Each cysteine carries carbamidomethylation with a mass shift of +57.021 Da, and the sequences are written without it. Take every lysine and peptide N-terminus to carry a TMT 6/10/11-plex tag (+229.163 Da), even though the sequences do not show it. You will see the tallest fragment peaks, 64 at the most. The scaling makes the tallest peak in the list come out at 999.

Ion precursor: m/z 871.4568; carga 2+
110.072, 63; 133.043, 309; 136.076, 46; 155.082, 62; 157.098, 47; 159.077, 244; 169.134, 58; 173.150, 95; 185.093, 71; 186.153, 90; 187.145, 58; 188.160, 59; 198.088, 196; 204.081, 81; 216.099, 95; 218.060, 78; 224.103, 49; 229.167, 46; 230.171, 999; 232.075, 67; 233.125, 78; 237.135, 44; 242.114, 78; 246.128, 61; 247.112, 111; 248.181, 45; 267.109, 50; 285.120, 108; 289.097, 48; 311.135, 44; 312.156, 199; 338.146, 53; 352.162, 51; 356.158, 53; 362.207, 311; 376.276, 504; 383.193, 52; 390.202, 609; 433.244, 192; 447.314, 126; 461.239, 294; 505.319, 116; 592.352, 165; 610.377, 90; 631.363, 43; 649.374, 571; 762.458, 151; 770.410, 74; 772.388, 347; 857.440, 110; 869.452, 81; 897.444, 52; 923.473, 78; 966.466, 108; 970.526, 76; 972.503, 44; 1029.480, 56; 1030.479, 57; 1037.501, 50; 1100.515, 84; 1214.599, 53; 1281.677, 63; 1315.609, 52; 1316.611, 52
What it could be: {"CAPVN(deam)ISCYAK": "99%"}
Error: +2.6 ppm
Share of listed intensity explained: 52%
Bond coverage: 8 of 10
Taxon: Mus musculus
Explained peaks: 133.043 = imm(C(cam)), 136.076 = imm(Y), 230.171 = whole tag, 312.156 = internal PVN(deam), 362.207 = a1, 376.276 = y1, 383.193 = internal APVN(deam), 390.202 = b1, 433.244 = a2, 447.314 = y2, 461.239 = b2, 610.377 = y3, 770.410 = y4, 772.388 = b5, 857.440 = y5, 970.526 = y6, 972.503 = b7, 1281.677 = y9

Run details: Source organism: Mus musculus. Recorded for this sample: strain: C57BL/6J; material: pancreatic islets.